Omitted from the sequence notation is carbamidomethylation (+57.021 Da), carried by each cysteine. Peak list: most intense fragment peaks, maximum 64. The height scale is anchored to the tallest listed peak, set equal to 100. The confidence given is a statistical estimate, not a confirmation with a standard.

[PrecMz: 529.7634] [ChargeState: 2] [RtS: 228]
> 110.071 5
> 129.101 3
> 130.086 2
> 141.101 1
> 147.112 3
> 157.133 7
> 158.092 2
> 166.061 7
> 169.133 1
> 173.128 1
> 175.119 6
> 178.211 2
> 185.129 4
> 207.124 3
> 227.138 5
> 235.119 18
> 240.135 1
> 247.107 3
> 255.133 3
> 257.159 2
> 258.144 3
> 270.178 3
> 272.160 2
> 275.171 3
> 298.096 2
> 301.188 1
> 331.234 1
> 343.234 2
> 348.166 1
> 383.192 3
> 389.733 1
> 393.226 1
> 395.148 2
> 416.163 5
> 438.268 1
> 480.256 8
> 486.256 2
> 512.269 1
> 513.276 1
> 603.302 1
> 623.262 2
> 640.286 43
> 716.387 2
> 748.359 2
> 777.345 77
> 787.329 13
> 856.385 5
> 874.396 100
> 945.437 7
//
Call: LAPHCSFAR
Certainty: confident
Close rivals: none in contention
Theoretical neutral mass: 1057.5127 Da
Mass error: -0.5 ppm
Matched intensity: 78%
Bonds covered: 7 of 8
Neutral mass: 1057.512 Da
Residues whose order the peaks leave open: F7-A8
Peak identities: [(175.12, "y1"), (393.23, "y3"), (480.26, "y4"), (640.29, "y5"), (777.35, "y6"), (874.40, "y7"), (945.44, "y8"), (185.13, "b2"), (158.09, "y1-17"), (623.26, "y5-17"), (856.39, "y7-18"), (157.13, "a2"), (207.12, "PH-28 internal"), (235.12, "PH internal"), (298.10, "HC internal"), (395.15, "PHC internal"), (110.07, "Imm-H")]

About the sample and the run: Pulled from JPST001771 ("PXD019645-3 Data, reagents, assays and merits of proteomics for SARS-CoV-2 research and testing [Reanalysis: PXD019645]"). The sample: material: cells. The digest was prepared with trypsin. Mass spectrometer: Orbitrap Fusion Lumos.